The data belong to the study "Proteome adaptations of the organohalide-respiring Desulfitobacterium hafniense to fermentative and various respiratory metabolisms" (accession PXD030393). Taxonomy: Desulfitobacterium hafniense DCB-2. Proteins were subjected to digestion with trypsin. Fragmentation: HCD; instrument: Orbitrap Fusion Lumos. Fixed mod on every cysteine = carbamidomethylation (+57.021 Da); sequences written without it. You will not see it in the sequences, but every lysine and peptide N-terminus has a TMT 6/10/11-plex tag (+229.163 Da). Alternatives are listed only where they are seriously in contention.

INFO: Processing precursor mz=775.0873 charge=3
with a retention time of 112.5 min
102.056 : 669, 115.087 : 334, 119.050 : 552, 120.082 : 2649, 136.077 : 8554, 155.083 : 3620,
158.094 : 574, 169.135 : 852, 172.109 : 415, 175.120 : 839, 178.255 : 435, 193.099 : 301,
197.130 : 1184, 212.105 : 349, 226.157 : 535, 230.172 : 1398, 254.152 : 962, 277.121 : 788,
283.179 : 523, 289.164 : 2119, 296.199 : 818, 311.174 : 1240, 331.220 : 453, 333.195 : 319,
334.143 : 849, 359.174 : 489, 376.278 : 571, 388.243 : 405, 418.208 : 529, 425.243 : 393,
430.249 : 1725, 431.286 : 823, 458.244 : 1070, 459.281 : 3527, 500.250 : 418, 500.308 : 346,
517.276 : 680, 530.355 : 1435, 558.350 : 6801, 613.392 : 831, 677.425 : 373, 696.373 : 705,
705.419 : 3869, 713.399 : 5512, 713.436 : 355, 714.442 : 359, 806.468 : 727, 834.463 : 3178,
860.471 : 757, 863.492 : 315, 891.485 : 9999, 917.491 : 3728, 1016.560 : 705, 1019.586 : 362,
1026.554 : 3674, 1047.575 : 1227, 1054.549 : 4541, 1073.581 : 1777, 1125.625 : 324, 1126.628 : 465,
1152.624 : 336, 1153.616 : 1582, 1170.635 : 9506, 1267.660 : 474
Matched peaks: y1 +R at 175.120, y3 +GG at 289.164, y4 +E at 418.208, y5 +V at 517.276, y7 +PV at 713.399, y8 +F at 860.471, y9 +G at 917.491, y10 +V at 1016.560, y11 +G at 1073.581, y12 +P at 1170.635, b1 +T at 331.220, b2 +G at 388.243, b3 +A at 459.281, b4 +V at 558.350, b5 +F at 705.419, b6 +E at 834.463, b7 +G at 891.485, b8 +Y at 1054.549, b9 +V at 1153.616, y1-NH3 at 158.094, y5-NH3 at 500.250, y7-NH3 at 696.373, y12-H2O at 1152.624, a3 at 431.286, a4 at 530.355, a5 at 677.425, a6 at 806.468, a7 at 863.492, a8 at 1026.554, a9 at 1125.625, int PG at 155.083, int VP-CO at 169.135, int VP at 197.130, int VPG at 254.152, int FE at 277.121, int PVV at 296.199, int PGVG at 311.174, int FEG at 334.143, int PVVE at 425.243, int PGVGF at 458.244, imm. E at 102.056, imm. F at 120.082, imm. Y at 136.077, tag ion at 230.172
Plausible peptides:
1. TGAVFEGYVPGVGFPVVEGGR (almost certain)
Modifications: only the fixed ones
Elemental formula: C105[13C]4H164N25[15N]O30
Matched intensity: 90%
Bond coverage: 18 of 20
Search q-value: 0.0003
Neutral mass: 2322.240 Da
Specificity: one end was not made by the enzyme